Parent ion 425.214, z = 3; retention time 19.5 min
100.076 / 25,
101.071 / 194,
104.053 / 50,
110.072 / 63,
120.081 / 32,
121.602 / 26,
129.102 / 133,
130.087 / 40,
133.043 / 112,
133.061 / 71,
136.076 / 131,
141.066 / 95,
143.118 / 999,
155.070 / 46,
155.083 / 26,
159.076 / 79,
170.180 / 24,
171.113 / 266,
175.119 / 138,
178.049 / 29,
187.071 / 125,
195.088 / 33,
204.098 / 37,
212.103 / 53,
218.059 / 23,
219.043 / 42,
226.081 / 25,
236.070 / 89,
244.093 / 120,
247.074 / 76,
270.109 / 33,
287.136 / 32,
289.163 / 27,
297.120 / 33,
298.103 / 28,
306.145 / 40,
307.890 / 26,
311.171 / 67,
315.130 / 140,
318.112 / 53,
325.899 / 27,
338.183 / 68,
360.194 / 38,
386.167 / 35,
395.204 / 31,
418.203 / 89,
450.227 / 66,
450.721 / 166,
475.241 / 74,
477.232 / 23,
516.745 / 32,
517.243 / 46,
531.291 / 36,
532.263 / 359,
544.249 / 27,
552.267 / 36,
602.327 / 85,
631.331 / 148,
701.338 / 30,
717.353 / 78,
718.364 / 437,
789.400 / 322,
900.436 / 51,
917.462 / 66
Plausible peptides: not identified
Measured neutral mass: 1272.620 Da

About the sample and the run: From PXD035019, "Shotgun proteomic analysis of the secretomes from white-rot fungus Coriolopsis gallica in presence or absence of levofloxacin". Taxon: Coriolopsis gallica. Culture supernatant proteins run briefly on SDS-PAGE as a single band, in-gel trypsin digestion, nano C18 LC with a 90 min gradient, Q Exactive HF data-dependent HCD MS/MS (top 20). The digestion used trypsin. The instrument used was Q Exactive HF.